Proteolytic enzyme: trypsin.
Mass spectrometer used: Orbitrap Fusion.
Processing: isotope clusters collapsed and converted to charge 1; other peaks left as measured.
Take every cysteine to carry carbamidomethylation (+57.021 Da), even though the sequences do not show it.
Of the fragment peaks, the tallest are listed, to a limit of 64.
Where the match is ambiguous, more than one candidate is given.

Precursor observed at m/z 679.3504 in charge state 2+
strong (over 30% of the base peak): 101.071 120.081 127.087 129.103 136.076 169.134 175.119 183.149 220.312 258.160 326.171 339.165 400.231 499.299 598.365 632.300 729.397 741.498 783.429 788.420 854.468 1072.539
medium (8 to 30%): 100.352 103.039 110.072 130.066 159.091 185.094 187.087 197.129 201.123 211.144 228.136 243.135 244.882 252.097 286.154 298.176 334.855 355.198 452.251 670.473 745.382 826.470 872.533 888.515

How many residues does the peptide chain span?
12 residues.

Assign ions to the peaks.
{"y1 +R": 175.119, "y4 +APG": 400.231, "y5 +V": 499.299, "y6 +V": 598.365, "y7 +M": 729.397, "y10 +DDL": 1072.539, "b2 +VW": 286.154, "a2": 258.160, "imm. W": 159.091}

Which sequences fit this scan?
VWDDLMVVAPGR - very high, 99%

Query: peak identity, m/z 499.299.
For m/z 499.299, the assignment is y5: the last 5 residues (VAPGR), charge 1+.

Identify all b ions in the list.
b2.

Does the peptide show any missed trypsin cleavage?
Zero.